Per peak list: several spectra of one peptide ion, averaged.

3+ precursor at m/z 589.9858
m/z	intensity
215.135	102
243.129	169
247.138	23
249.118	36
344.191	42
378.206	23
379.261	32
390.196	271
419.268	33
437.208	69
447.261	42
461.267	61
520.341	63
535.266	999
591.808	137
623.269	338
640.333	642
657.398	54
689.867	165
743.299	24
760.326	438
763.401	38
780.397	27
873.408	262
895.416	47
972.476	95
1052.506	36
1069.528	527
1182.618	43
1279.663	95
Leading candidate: LEFVPLPVLHGFEDR (confident, 99%)
Modified residues: none
Calculated monoisotopic mass: 1766.9356 Da
Marked peaks: 215.135 = a2, 243.129 = b2, 247.138 = int. FV, 344.191 = int. FVP, 390.196 = b3, 437.208 = y7++, 447.261 = int. PVLH, 520.341 = int. PLPVL, 535.266 = y9++, 591.808 = y10++, 623.269 = y5, 640.333 = y11++, 657.398 = int. PLPVLH, 689.867 = y12++, 743.299 = y6-NH3, 760.326 = y6, 763.401 = y13++, 873.408 = y7, 972.476 = y8, 1052.506 = y9-NH3, 1069.528 = y9, 1182.618 = y10, 1279.663 = y11

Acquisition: Sampled organism(s): Zea mays. Fragmentation type: CID.